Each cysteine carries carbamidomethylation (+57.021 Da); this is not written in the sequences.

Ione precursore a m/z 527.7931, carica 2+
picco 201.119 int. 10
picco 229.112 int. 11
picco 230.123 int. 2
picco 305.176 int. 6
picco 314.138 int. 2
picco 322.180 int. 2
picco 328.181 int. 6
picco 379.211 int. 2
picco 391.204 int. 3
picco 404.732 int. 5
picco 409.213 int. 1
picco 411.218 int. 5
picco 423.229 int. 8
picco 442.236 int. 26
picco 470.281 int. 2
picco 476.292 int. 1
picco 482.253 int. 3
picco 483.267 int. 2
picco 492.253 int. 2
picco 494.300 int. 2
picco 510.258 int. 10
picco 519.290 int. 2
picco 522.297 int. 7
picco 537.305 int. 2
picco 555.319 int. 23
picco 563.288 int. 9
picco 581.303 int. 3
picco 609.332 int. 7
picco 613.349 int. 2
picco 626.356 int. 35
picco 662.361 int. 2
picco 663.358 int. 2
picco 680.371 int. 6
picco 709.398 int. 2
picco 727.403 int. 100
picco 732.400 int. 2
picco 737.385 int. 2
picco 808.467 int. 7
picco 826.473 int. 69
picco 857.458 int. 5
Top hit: DIVTALHSAK 0.99
Modified residues: none
Error: -9.7 ppm
Matched intensity: 84%
Backbone bonds with an ion: 7 of 9
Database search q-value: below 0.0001
Observed mass: 1053.572 Da
Explained peaks: {"a2": 201.119, "b2": 229.112, "y3": 305.176, "b3": 328.181, "y8-H2O 2+": 404.732, "int ALHS": 409.213, "b4-H2O": 411.218, "int TALH": 423.229, "y4": 442.236, "y9 2+": 470.281, "b5-H2O": 482.253, "y5-H2O": 537.305, "y5": 555.319, "y6-NH3": 609.332, "b6": 613.349, "y6": 626.356, "y7-H2O": 709.398, "y7": 727.403, "b7-H2O": 732.400, "y8-H2O": 808.467, "y8": 826.473}

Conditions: Protein cleavage by trypsin.